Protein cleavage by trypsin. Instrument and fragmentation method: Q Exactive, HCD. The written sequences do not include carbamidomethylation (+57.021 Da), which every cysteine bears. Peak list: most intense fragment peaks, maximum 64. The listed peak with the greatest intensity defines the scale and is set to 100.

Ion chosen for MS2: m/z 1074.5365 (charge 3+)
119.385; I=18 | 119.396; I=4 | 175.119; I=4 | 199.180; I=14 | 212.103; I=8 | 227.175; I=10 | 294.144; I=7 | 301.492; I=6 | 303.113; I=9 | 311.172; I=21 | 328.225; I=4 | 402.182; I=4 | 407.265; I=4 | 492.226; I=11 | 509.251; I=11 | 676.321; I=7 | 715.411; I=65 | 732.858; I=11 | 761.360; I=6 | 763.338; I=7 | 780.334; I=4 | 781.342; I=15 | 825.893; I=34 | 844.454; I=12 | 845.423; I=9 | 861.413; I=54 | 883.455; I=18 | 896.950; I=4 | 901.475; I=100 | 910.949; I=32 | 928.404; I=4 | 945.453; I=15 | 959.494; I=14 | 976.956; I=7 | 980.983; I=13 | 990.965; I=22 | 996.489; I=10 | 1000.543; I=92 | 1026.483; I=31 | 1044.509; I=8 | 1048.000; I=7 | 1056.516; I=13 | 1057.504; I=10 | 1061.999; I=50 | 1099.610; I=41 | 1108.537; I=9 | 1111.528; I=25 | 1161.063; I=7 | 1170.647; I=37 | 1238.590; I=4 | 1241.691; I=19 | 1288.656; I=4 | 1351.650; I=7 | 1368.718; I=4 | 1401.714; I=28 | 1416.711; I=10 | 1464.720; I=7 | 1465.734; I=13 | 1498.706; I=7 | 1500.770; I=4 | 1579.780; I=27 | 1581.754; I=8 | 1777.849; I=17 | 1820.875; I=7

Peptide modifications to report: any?
The answer is no.

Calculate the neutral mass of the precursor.
A neutral mass of 3220.588 Da follows from (m/z − 1.00728) × 3.

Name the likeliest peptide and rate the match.
IITVEDHYHEGGIGEAVCAAVVGEPGVTVSR
ID confidence: 99%

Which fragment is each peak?
175.119 = y1+, 199.180 = a2+, 227.175 = b2+, 303.113 = int CAA, 328.225 = b3+, 402.182 = int AVCA, 676.321 = b12++, 715.411 = y7+, 732.858 = b13++, 761.360 = b14++, 825.893 = b15++, 844.454 = y8+, 861.413 = b16++, 883.455 = y9-H2O+, 901.475 = y9+, 910.949 = b17++, 990.965 = b18++, 1000.543 = y10+, 1026.483 = b19++, 1061.999 = b20++, 1099.610 = y11+, 1108.537 = b9+, 1111.528 = b21++, 1161.063 = b22++, 1170.647 = y12+, 1241.691 = y13+, 1351.650 = b12+, 1401.714 = y14+, 1464.720 = b13+, 1500.770 = y15+, 1820.875 = b17+

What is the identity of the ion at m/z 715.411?
What appears at m/z 715.411 is y7+, namely the last 7 residues (PGVTVSR), charge 1+.

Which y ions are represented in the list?
y1, y7, y8, y9, y10, y11, y12, y13, y14 and y15.

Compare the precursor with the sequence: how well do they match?
theoretical_mz=1074.5347; error=+1.7 ppm.

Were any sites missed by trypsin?
No, none.